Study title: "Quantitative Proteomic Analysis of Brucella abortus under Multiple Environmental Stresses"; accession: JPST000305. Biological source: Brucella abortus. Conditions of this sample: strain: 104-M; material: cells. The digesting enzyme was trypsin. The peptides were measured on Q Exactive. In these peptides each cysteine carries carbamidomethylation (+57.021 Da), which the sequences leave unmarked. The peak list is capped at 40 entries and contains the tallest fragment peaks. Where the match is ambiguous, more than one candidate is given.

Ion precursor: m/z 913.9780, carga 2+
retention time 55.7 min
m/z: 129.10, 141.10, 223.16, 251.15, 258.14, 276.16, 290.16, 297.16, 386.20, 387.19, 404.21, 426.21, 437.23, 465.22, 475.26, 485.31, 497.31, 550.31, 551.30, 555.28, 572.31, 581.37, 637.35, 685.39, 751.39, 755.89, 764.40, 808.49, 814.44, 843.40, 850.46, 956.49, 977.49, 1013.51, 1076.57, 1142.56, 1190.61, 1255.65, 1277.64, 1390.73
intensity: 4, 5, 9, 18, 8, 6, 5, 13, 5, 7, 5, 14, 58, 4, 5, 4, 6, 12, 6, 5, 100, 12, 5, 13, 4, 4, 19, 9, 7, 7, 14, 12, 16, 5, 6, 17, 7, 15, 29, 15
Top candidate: LWHLSNVYEIPAQEK (confidence 99%)
Backbone bonds with an ion: 12 of 14; Organism: Brucella abortus; Residues the ladder does not order: L1-W2, E14-K15
Fragment ions: 129.10 [y1-H2O], 223.16 [int HL-CO], 251.15 [int HL], 276.16 [y2], 297.16 [int PAQ], 386.20 [y3-H2O], 387.19 [y3-NH3], 404.21 [y3], 437.23 [b3], 475.26 [y4], 550.31 [b4], 555.28 [y5-NH3], 572.31 [y5], 637.35 [b5], 685.39 [y6], 751.39 [b6], 755.89 [y13-NH3 2+], 764.40 [y13 2+], 814.44 [y7], 850.46 [b7], 977.49 [y8], 1013.51 [b8], 1076.57 [y9], 1142.56 [b9], 1190.61 [y10], 1255.65 [b10], 1277.64 [y11], 1390.73 [y12]